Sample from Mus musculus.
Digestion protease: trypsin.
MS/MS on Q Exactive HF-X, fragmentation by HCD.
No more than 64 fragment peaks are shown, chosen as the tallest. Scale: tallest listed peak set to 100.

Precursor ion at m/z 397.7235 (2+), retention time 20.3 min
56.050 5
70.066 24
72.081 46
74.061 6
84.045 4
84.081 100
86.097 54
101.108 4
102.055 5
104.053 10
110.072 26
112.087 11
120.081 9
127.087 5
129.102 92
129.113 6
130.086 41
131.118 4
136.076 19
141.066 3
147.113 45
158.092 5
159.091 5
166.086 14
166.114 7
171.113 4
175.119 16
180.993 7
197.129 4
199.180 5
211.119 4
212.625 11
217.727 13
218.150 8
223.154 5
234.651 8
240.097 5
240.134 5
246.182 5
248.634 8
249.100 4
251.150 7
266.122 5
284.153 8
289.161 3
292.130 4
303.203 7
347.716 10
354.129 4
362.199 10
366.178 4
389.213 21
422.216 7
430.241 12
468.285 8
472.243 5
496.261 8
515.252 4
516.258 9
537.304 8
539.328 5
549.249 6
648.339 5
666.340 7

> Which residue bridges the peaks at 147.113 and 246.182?
They sit 99.069 apart, and that matches valine (V) (residue mass 99.068).

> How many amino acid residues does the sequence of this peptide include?
Number of residues: 7.

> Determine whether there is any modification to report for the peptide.
No, nothing to report.

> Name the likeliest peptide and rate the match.
KESFGVK
Confidence: near certain, 98%

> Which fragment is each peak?
147.113 (y1 +K) | 246.182 (y2 +V) | 303.203 (y3 +G) | 537.304 (y5 +SF) | 666.340 (y6 +E) | 648.339 (b6) | 129.102 (y1-H2O) | 130.086 (y1-NH3) | 240.134 (b2-H2O) | 101.108 (a1) | 389.213 (precursor-NH3(2+)) | 292.130 (internal SFG) | 72.081 (imm. V) | 84.045 (imm. E-H2O) | 84.081 (imm. K-NH3) | 102.055 (imm. E) | 120.081 (imm. F)

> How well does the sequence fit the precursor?
The expected m/z is 397.7240, making the error -1.2 ppm.